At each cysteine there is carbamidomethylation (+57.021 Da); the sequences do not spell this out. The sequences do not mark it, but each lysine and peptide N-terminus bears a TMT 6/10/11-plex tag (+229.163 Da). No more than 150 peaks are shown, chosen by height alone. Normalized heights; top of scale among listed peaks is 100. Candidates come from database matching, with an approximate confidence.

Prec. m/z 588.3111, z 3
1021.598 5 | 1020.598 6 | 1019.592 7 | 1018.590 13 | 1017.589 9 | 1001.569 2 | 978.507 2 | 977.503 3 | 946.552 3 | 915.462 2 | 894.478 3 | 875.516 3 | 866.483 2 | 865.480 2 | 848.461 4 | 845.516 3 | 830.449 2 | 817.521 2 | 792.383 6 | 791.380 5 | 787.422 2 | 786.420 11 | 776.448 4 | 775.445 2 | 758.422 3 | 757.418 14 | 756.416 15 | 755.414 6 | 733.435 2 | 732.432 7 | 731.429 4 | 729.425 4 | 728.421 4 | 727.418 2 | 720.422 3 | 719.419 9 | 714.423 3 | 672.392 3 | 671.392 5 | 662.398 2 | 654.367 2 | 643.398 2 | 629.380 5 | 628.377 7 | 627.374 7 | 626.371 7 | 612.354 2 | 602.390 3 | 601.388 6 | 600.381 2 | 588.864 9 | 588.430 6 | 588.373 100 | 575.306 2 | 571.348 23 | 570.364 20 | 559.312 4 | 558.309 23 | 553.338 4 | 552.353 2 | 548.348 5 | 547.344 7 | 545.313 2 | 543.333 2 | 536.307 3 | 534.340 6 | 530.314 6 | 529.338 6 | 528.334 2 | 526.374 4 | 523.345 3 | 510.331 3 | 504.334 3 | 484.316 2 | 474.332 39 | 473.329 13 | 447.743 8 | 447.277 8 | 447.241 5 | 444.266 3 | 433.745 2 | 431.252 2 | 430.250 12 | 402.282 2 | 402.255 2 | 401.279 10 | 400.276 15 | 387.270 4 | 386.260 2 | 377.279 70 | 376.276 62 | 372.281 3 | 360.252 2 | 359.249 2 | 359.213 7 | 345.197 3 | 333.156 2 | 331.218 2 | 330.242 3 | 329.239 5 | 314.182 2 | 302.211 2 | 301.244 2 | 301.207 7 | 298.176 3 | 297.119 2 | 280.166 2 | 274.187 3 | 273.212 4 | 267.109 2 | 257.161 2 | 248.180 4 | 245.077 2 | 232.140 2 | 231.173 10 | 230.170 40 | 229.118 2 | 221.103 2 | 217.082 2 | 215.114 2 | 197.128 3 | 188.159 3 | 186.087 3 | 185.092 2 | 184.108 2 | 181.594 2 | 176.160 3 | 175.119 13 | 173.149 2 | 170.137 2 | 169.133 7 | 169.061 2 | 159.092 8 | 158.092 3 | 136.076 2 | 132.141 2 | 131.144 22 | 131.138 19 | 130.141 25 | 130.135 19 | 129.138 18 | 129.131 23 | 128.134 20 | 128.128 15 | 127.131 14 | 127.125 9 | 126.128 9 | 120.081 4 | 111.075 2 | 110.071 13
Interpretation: EAQLDEEGQFLVR
Posterior probability: 99%
Explained intensity: 35%; Cleavages seen: 12 of 12; Neutral mass: 1761.911 Da
Peak identities: 120.08 -> imm F, 126.13 -> reporter ion, 127.13 -> reporter ion, 127.13 -> reporter ion, 128.13 -> reporter ion, 128.13 -> reporter ion, 129.13 -> reporter ion, 129.14 -> reporter ion, 130.14 -> reporter ion, 130.14 -> reporter ion, 131.14 -> reporter ion, 131.14 -> reporter ion, 132.14 -> reporter ion isotope, 158.09 -> y1-NH3, 175.12 -> y1, 230.17 -> tag ion, 231.17 -> tag ion isotope, 257.16 -> y2-NH3, 274.19 -> y2, 331.22 -> a1, 359.21 -> b1, 387.27 -> y3, 402.26 -> a2, 430.25 -> b2, 431.25 -> b2 isotope, 530.31 -> a3, 534.34 -> y4, 558.31 -> b3, 559.31 -> b3 isotope, 643.40 -> a4, 654.37 -> b4-NH3, 662.40 -> y5, 671.39 -> b4, 672.39 -> b4 isotope, 719.42 -> y6, 720.42 -> y6 isotope, 758.42 -> a5, 786.42 -> b5, 787.42 -> b5 isotope, 830.45 -> y7-H2O, 848.46 -> y7, 915.46 -> b6, 977.50 -> y8, 978.51 -> y8 isotope

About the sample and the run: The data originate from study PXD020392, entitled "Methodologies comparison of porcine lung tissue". Species of origin: Sus scrofa domesticus. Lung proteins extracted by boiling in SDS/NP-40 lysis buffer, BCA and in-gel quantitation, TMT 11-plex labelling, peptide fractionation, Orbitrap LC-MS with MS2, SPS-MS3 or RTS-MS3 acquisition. Sample conditions: material: lung tissue; tmt mix: control and hydrogen sulfide inhalation lung samples; fraction: fraction 4. Enzyme used for proteolysis: trypsin. Instrument: Orbitrap Fusion Lumos; fragmentation: HCD.